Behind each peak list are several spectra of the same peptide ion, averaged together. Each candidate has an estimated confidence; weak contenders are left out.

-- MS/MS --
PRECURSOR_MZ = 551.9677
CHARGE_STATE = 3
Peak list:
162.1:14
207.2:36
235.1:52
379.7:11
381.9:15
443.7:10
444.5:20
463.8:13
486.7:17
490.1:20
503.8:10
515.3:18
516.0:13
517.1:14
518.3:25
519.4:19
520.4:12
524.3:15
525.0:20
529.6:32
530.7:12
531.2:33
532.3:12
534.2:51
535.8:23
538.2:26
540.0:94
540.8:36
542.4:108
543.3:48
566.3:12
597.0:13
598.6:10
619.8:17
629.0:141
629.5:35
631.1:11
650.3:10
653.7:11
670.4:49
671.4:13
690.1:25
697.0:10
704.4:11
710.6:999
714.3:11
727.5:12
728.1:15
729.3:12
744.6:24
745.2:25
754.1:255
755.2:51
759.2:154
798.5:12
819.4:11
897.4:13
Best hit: FSYYPVVKPEPLSK
Match confidence: firm
Modified residues: none | Chemical formula: C81H120N16O21 | Theoretical neutral mass: 1652.8814 Da | Backbone bonds with an ion: 4 of 13 | From protein: Prolyl 3,4-dihydroxylase ofd1 (ofd1, Q11120) | Protein positions: 265-278 | Order not fixed by the main ion series: Y4-K8, P9-K14
Assigned peaks: 670.4 y6, 629.0 y11 2+, 710.6 y12 2+, 754.1 y13 2+, 235.1 b2, 207.2 a2, 671.4 y6 13C

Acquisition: The sample was taken from Schizosaccharomyces pombe. Fragment ions were generated by CID. Low-resolution MS/MS; allow 0.5 m/z on fragment masses.